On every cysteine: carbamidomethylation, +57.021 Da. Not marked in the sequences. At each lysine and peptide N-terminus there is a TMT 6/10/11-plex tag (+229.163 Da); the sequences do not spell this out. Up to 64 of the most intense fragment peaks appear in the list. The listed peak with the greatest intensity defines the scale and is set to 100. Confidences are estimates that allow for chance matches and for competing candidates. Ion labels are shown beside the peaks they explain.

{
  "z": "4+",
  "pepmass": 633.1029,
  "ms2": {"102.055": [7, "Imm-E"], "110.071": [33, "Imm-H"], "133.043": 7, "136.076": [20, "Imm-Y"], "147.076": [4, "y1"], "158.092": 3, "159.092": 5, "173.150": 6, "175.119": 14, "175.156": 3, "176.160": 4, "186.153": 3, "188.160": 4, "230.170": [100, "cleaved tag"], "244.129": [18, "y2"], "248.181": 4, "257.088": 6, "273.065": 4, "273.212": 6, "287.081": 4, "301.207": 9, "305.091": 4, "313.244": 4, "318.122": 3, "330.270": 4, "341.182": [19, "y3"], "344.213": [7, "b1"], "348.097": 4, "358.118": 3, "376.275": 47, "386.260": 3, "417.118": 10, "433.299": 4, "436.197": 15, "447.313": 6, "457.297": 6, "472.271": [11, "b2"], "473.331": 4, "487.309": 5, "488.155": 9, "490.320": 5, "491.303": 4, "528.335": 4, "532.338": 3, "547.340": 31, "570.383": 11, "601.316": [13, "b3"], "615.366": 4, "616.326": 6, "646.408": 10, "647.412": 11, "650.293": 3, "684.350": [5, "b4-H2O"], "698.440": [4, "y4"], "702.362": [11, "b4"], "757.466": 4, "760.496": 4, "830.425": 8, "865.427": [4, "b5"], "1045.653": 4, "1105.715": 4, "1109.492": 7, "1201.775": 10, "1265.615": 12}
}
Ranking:
- NQETYETLKHEKPPQ (99%)
Mods: only the fixed ones
Chemical formula: C104[13C]12H184N25[15N]3O34
Monoisotopic mass: 2528.3843 Da
Mass error: -0.7 ppm
Matched intensity: 42%
Protein match: High affinity immunoglobulin epsilon receptor subunit gamma (FCER1G, P30273)
Residues: 72-86
Residues whose order the peaks leave open: E6-E11

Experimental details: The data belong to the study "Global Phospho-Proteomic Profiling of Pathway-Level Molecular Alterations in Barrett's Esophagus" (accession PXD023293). Species: Homo sapiens. Proteolytic enzyme: trypsin. MS used: Q Exactive HF-X. Processing: isotope clusters collapsed and converted to charge 1; other peaks left as measured.